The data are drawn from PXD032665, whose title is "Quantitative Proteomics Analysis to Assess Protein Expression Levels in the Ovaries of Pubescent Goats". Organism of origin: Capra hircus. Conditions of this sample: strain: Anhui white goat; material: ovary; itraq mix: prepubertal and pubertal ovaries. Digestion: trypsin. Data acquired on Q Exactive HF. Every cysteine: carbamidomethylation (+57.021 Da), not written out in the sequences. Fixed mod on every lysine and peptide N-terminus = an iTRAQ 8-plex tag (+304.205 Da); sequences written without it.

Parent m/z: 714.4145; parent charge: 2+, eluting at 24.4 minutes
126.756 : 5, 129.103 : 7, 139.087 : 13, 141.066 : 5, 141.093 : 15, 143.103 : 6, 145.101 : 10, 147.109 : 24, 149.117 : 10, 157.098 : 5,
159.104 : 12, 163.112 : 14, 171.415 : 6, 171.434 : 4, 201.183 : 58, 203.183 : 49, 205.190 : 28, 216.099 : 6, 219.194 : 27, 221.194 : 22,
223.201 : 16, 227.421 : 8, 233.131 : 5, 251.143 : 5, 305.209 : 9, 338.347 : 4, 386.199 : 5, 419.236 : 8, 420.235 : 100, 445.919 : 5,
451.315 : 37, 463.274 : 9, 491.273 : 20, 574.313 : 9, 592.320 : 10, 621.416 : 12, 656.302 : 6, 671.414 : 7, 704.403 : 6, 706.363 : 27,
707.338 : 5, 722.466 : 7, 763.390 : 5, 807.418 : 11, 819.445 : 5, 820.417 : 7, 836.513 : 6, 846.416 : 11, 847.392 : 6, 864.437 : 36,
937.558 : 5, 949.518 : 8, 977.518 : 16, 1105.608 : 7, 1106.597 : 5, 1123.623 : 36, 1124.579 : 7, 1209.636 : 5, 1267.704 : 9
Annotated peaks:
  451.32 y1 +K
  621.42 y3 +GI
  722.47 y4 +T
  836.51 y5 +N
  937.56 y6 +T
  420.24 b1 +D
  491.27 b2 +A
  592.32 b3 +T
  706.36 b4 +N
  807.42 b5 +T
  864.44 b6 +G
  977.52 b7 +I
  574.31 b3-H2O
  846.42 b6-H2O
  847.39 b6-NH3
  463.27 a2
  949.52 a7
  386.20 int NTGI
  305.21 cleaved tag
Best candidate: DATNTGIK (secure, 99%)
Mods: only the fixed ones
Elemental formula: C47[13C]14H106N16[15N]2O20
Bonds covered: 7 of 7
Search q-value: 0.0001
Stretches of unproven order: none